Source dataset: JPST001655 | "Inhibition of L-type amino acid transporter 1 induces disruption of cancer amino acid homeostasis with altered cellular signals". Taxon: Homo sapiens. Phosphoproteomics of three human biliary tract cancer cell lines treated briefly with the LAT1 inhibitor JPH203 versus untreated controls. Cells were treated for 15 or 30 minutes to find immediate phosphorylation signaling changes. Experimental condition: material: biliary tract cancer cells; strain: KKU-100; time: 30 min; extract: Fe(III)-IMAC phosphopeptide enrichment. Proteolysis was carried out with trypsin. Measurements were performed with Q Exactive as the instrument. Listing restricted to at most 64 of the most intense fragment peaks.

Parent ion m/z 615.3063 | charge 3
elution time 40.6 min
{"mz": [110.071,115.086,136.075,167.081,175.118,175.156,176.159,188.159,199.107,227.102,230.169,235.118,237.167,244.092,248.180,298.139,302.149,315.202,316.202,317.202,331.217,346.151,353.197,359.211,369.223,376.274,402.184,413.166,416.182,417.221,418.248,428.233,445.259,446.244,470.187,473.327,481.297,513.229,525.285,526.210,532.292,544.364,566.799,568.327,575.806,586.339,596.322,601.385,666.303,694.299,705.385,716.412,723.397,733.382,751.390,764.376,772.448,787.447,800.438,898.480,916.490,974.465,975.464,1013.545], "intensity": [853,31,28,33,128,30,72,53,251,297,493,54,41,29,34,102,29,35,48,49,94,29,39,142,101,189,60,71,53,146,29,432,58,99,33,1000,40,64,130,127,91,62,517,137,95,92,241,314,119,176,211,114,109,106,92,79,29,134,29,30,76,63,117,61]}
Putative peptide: [TMT6plex]-ES[Phospho]PAHPEADGAPK[TMT6plex]
Est. probability: 0.99
Modified residues: a TMT 6/10/11-plex tag on the N-terminus, phosphorylation on S2 and a TMT 6/10/11-plex tag on K13
Monoisotopic mass: 1842.8919 Da
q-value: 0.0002
Protein's organism: Homo sapiens
Observed mass: 1842.897 Da
Peak annotations: 110.071 [immonium H]; 199.107 [internal PE-CO]; 227.102 [internal PE]; 230.169 [whole tag]; 235.118 [internal HP]; 237.167 [y2++]; 244.092 [internal ADG]; 298.139 [internal PEA]; 331.217 [a1]; 359.211 [b1]; 376.274 [y1]; 413.166 [internal PEAD]; 416.182 [b5++]; 428.233 [b2-H3PO4]; 470.187 [internal PEADG]; 473.327 [y2]; 525.285 [b3-H3PO4]; 526.210 [b2]; 544.364 [y3]; 566.799 [y9-H2O++]; 575.806 [y9++]; 596.322 [b4-H3PO4]; 601.385 [y4]; 666.303 [a4]; 694.299 [b4]; 716.412 [y5]; 733.382 [b5-H3PO4]; 787.447 [y6]; 898.480 [y7-H2O]; 916.490 [y7]; 1013.545 [y8]